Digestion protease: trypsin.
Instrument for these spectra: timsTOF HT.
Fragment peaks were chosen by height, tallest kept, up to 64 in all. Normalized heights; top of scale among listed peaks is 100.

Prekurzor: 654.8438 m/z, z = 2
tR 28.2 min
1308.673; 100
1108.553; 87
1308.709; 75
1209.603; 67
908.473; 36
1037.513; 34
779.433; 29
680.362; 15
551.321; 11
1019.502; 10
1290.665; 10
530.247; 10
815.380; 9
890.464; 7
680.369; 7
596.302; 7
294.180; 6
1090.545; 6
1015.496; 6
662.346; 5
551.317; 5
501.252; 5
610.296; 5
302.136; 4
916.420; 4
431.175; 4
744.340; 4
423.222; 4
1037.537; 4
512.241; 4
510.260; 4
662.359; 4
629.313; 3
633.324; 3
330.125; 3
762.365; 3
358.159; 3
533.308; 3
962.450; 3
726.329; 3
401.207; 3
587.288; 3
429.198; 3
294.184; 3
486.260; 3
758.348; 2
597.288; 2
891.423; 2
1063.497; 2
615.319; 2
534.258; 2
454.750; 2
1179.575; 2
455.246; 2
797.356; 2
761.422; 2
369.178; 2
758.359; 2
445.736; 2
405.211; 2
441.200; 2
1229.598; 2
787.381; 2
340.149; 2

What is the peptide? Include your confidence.
VTAEEVEKEFK
Reliability: 0.99

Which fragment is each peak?
| m/z | ion |
|---|---|
| 294.18 | y2 |
| 302.14 | int. TAE |
| 340.15 | int. EEV-H2O |
| 358.16 | int. EEV |
| 401.21 | b4 |
| 405.21 | y3-H2O |
| 423.22 | y3 |
| 429.20 | int. AEEV |
| 431.18 | int. TAEE |
| 445.74 | y7-H2O 2+ |
| 486.26 | int. EVEK |
| 510.26 | y8-H2O 2+ |
| 512.24 | b5-H2O |
| 530.25 | b5 |
| 533.31 | y4-H2O |
| 534.26 | int. EKEF |
| 551.32 | y4 |
| 596.30 | y10-H2O 2+ |
| 629.31 | b6 |
| 662.35 | y5-H2O |
| 680.36 | y5 |
| 758.36 | b7 |
| 761.42 | y6-H2O |
| 779.43 | y6 |
| 890.46 | y7-H2O |
| 908.47 | y7 |
| 1015.50 | b9 |
| 1019.50 | y8-H2O |
| 1037.51 | y8 |
| 1090.55 | y9-H2O |
| 1108.55 | y9 |
| 1209.60 | y10 |
| 1308.67 | parent |